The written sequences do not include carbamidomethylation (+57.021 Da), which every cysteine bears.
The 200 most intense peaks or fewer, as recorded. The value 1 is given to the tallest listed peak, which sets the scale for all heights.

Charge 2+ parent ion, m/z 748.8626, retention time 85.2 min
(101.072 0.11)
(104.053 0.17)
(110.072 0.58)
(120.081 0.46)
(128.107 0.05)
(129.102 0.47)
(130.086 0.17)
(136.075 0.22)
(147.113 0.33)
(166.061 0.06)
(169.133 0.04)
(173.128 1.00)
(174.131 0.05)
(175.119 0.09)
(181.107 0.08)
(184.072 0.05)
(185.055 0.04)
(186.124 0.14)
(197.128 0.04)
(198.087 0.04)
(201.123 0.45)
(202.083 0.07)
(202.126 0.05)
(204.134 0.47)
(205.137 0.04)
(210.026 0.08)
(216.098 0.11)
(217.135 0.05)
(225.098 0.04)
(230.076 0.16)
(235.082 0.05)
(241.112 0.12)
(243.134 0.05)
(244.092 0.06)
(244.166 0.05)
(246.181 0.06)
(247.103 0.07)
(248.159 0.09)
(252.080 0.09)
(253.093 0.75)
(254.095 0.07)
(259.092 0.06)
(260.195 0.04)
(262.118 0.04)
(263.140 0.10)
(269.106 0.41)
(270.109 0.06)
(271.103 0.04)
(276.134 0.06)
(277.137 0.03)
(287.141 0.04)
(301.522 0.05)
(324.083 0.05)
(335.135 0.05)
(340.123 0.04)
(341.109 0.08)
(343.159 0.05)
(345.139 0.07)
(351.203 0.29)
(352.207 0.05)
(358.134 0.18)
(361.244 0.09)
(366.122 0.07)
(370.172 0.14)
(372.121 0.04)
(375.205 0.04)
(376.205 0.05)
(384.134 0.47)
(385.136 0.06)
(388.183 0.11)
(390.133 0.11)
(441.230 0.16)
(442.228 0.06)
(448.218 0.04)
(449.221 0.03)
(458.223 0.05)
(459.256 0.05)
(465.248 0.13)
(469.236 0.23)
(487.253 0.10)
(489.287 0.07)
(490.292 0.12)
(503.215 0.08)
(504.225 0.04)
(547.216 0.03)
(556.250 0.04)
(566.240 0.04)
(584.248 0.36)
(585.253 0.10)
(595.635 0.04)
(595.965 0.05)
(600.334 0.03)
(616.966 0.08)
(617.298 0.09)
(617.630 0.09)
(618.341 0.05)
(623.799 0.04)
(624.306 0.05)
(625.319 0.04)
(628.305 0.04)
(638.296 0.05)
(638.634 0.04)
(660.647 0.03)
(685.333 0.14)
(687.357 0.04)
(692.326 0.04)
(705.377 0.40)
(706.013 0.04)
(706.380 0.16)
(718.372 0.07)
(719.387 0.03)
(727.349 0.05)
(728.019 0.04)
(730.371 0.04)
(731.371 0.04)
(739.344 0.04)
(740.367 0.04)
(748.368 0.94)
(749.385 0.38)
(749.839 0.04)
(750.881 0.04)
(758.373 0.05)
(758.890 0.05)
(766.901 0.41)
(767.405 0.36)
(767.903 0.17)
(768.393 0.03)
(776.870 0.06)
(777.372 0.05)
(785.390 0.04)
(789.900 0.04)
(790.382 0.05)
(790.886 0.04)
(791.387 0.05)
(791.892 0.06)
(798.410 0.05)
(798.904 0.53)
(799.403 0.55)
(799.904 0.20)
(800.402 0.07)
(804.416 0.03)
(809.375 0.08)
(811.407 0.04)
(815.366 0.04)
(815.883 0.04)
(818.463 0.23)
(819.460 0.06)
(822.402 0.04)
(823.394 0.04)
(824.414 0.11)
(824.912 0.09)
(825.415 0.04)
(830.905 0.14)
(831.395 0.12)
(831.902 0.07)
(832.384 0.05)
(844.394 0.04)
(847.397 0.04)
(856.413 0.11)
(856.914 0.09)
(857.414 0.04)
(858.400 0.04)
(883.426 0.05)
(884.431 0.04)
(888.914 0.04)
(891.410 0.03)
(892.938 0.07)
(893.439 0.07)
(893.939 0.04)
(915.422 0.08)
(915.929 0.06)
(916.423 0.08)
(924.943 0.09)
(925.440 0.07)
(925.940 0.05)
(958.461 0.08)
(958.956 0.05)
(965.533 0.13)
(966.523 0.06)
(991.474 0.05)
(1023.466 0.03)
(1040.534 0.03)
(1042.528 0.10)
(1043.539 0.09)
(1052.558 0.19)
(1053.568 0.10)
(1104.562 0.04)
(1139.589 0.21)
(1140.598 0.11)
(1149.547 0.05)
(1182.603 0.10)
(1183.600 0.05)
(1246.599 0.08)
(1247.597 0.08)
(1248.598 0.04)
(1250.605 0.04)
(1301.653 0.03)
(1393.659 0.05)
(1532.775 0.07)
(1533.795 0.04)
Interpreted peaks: 129.102 is y1-H2O | 120.081 is immonium F | 705.377 is y6 | 147.113 is y1 | 818.463 is y7 | 1139.589 is y10 | 1052.558 is y9 | 358.134 is b3 | 130.086 is y1-NH3 | 230.076 is b2 | 706.380 is y6 13C | 965.533 is y8 | 490.292 is y4 | 101.072 is immonium Q | 1140.598 is y10 13C | 1053.568 is y9 13C | 248.159 is y2 | 361.244 is y3 | 341.109 is b3-NH3 | 202.083 is a2 | 819.460 is y7 13C | 618.341 is y5 | 625.319 is y11-H2O++ | 340.123 is b3-H2O | 687.357 is y6-H2O | 600.334 is y5-H2O
Putative peptide: NDQSSFISQELTK
Assignment confidence: 99%
Other possibilities: none close
PTMs: none | Chemical formula: C63H101N17O25 | Monoisotopic mass: 1495.7155 Da | Cleavages seen: 11 of 12 | Protein match: Electron transfer flavoprotein alpha/beta-subunit N-terminal domain-containing protein (DPMN_110418, A0A9D4KCJ6) | Location: 207-219 | Neutral mass: 1495.711 Da

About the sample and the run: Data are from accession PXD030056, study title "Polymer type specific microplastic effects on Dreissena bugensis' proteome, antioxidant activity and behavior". Source species: Dreissena rostriformis bugensis. Sample conditions: material: digestive gland. The proteins were cleaved with trypsin. What were the spectra measured on? Q Exactive HF-X.